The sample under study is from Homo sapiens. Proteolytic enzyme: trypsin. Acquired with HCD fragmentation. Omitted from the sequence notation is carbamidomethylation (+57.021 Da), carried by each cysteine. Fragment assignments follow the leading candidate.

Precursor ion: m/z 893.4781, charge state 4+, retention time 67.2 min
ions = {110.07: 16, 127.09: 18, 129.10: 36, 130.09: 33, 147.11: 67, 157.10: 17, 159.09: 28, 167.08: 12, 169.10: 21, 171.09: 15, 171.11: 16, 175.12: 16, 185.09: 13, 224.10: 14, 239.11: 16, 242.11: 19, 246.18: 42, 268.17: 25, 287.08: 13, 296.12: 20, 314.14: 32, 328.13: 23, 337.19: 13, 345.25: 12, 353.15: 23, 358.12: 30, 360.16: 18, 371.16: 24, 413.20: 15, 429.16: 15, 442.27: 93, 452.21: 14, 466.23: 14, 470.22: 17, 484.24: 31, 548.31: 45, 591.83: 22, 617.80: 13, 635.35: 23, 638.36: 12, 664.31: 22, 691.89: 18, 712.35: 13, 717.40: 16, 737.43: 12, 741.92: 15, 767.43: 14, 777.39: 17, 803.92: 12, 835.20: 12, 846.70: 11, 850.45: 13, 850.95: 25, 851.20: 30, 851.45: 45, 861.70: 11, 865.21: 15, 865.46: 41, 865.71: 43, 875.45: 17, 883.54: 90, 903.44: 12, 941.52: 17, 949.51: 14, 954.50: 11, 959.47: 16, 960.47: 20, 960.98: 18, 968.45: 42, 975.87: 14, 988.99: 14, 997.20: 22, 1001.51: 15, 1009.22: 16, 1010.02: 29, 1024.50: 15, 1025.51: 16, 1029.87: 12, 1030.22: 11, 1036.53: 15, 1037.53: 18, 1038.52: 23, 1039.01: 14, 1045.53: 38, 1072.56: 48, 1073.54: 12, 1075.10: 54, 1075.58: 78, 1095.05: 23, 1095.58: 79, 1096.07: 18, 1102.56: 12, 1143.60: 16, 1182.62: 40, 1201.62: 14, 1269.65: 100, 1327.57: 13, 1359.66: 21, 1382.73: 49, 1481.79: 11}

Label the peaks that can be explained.
442.27 [y8²⁺] | 883.54 [y8] | 147.11 [y1] | 1075.10 [y21²⁺] | 851.45 [y32⁴⁺+2i] | 548.31 [y10²⁺] | 865.71 [y33⁴⁺+2i] | 246.18 [y2] | 865.46 [y33⁴⁺+i] | 1045.53 [b20²⁺] | 129.10 [y1-H2O] | 130.09 [y1-NH3] | 314.14 [internal PSE] | 484.24 [b5] | 851.20 [y32⁴⁺+i] | 1010.02 [b19²⁺] | 268.17 [b3] | 850.95 [y32⁴⁺] | 371.16 [internal GPSE] | 635.35 [y12²⁺] | 591.83 [y11²⁺] | 296.12 [internal PSE-H2O] | 242.11 [internal GPS] | 691.89 [y13²⁺] | 941.52 [y18²⁺] | 110.07 [immonium H] | 171.11 [b2] | 1001.51 [b19-NH3²⁺] | 865.21 [y33⁴⁺] | 413.20 [internal PSEV] | 1036.53 [b20-H2O²⁺] | 224.10 [internal GPS-H2O] | 466.23 [b5-H2O] | 337.19 [b4-H2O] | 712.35 [b7] | 345.25 [y3] | 638.36 [internal PVRGEV]

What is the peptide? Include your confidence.
IGPSEVENALM[Oxidation]KHPAVVETAVISSPDPVRGEVVK
How sure: 99%